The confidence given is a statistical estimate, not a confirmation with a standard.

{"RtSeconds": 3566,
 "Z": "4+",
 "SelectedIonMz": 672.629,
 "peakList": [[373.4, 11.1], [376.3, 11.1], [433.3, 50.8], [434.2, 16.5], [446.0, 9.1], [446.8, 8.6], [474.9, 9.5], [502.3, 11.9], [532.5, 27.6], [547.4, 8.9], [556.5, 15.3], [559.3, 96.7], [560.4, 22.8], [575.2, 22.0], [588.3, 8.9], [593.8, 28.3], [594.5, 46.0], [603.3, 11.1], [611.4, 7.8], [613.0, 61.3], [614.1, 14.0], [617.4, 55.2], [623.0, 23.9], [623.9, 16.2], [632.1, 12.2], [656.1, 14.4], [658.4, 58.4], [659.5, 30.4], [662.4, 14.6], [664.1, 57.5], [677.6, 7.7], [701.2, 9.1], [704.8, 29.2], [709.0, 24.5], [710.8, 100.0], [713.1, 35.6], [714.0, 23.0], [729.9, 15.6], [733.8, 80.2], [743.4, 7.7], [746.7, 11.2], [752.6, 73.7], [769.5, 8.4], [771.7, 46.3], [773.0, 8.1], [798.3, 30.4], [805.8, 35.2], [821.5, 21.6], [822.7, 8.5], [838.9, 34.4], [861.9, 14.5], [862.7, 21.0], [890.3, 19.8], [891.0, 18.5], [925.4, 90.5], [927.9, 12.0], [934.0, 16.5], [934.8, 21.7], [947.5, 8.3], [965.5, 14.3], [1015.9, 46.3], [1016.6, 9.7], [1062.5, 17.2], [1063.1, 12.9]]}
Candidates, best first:
- [+229.1629]-LLREELQLLQEQGSYVGEVVR | 0.99
Elemental formula: C116[13C]4H200N31[15N]O37
Theoretical neutral mass: 2686.4857 Da
Matched intensity: 34%
Bonds covered: 10 of 20
From protein: 26S proteasome regulatory subunit 8 (PSMC5, P62195)
Protein's organism: Homo sapiens
Stretches of unproven order: L1-Q7, L9-Q10, G13-S14, V19-R21
Peak assignments: 373.4 [y3], 502.3 [y4], 559.3 [y5], 658.4 [y6], 821.5 [y7], 965.5 [y9], 547.4 [y10^2], 556.5 [b7^2], 613.0 [b8^2], 733.8 [b10^2], 798.3 [b11^2], 934.0 [b14^2], 1015.9 [b15^2], 947.5 [y9-H2O], 594.5 [b3-H2O], 560.4 [y5+i], 659.5 [y6+i]

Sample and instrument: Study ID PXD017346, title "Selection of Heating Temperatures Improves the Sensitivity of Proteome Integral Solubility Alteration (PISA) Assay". Organism(s): Homo sapiens. Sample details: material: cell line lysate. Digestion was done with trypsin. The instrument in this experiment was Orbitrap Fusion; ions were fragmented by CID. Expect fragment mass errors of up to 0.5 m/z.